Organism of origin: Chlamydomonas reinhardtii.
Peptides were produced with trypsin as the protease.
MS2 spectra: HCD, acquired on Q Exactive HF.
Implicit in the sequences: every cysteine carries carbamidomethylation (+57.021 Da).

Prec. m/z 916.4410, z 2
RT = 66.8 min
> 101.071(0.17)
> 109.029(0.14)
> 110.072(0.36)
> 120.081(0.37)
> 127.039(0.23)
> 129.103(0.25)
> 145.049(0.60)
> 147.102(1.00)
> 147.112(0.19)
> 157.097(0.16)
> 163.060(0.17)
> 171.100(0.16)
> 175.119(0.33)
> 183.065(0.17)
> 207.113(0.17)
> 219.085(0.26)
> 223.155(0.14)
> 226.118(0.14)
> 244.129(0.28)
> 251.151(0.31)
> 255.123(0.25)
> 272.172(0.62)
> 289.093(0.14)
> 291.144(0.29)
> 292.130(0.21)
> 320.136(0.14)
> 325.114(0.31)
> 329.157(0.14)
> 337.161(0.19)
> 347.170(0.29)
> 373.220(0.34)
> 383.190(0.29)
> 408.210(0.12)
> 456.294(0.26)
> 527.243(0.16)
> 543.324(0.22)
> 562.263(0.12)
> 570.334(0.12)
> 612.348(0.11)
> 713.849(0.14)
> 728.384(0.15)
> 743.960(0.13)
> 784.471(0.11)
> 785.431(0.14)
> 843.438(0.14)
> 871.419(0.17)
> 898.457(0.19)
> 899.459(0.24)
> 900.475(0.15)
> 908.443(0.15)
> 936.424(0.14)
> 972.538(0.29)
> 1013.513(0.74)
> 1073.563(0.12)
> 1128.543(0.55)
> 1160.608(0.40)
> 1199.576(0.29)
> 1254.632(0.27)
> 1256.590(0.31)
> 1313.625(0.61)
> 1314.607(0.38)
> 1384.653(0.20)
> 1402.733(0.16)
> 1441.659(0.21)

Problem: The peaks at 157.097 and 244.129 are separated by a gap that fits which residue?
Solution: Observed 87.032, residue mass 87.032, matched to serine (S).

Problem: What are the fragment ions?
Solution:
120.081	Imm-F
129.103	a2
157.097	b2
175.119	y1
226.118	b3-18
244.129	b3
272.172	y2
292.130	internal-SFG
373.220	y3
543.324	y5
785.431	y9
899.459	y11
1013.513	y13
1128.543	y14
1199.576	y15
1256.590	y16
1313.625	y17
1384.653	y18
1441.659	y19

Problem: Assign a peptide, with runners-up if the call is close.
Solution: GVSFGAGGADGGGGGGGAGLTPR [near certain, 99%]

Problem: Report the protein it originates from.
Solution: Uncharacterized protein (CHLRE_01g003532v5, A0A2K3E4V6), residues 1699 to 1721.